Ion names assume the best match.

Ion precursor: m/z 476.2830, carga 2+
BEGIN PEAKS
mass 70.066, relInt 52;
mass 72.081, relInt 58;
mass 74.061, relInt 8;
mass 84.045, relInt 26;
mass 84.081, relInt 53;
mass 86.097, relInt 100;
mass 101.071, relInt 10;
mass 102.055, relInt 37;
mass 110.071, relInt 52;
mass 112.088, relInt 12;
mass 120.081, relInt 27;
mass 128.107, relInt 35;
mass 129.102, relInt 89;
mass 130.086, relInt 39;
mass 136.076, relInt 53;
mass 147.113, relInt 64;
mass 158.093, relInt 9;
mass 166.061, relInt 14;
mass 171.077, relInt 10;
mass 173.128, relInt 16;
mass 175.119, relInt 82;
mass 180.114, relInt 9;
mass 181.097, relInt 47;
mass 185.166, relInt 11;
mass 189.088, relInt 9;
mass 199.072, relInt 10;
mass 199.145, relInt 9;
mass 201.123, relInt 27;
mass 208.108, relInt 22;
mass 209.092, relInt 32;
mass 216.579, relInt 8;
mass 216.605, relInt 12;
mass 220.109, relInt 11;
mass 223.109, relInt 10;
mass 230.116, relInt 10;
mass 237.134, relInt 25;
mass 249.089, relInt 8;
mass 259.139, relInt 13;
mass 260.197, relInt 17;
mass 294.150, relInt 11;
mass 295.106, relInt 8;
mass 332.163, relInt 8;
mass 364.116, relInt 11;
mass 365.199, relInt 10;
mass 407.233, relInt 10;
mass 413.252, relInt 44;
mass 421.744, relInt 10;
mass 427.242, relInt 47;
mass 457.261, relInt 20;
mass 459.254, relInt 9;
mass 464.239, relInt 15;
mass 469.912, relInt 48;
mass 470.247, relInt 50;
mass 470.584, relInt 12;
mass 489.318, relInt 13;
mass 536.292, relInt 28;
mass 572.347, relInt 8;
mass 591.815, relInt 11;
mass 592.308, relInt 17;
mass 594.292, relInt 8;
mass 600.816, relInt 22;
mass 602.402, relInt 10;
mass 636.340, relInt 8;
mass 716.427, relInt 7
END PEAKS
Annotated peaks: 175.12 y1 +R | 489.32 y4 +VKS | 602.40 y5 +I | 158.09 y1-NH3 | 332.16 b3-H2O | 223.11 a2 | 72.08 imm V | 84.08 imm K-NH3 | 86.10 imm L/I | 112.09 imm R-NH3 | 136.08 imm Y
Peptide candidates:
  YSVIVKSR (0.90)
Modifications: none | Formula: C43H74N12O12 | Theoretical neutral mass: 950.5549 Da | Bonds covered: 3 of 7 | Protein: Glutamate--cysteine ligase regulatory subunit (Gclm, O09172) | Location: 250-257 | Species: Mus musculus | Precursor neutral mass: 950.551 Da | Residues whose order the peaks leave open: Y1-V3, V5-S7

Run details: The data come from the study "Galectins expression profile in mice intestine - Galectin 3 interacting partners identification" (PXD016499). organism=Mus musculus. Recorded for this sample: strain: C57BL/6; material: jejunum enterocytes. Protease for the digest: trypsin. The fragments were produced by HCD.